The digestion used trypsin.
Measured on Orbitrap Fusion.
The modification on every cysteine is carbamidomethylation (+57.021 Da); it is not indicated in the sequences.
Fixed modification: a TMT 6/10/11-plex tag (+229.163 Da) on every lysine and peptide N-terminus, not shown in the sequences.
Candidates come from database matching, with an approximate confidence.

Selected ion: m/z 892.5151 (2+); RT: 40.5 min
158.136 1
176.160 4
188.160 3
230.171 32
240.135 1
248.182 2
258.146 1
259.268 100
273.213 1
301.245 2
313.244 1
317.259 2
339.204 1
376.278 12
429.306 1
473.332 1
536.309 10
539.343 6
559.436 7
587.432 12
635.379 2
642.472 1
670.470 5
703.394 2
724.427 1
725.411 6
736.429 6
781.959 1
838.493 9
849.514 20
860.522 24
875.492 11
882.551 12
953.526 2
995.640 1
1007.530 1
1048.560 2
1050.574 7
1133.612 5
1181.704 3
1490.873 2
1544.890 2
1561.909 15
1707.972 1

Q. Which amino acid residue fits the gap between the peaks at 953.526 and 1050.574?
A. Peak-to-peak difference 97.048; matches proline (P), residue mass 97.053.

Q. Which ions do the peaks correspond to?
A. y1 (376.278), y2 (539.343), y4 (725.411), y5 (838.493), y6 (953.526), y7 (1050.574), b1 (587.432), y8-CH4SO (1133.612), b2-CH4SO (670.470), b4-CH4SO (882.551), b5-CH4SO (995.640), b7-CH4SO (1181.704), a1 (559.436), precursor-CH4SO^2+ (860.522), tag ion (230.171)

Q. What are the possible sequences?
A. KM(ox)PDIGEYK [0.99]

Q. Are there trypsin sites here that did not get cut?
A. The count is 1, after K1.

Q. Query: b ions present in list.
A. b1.

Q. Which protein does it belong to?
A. Iron-sulfur cluster assembly protein SufB (sufB, O32162), residues 4 to 12.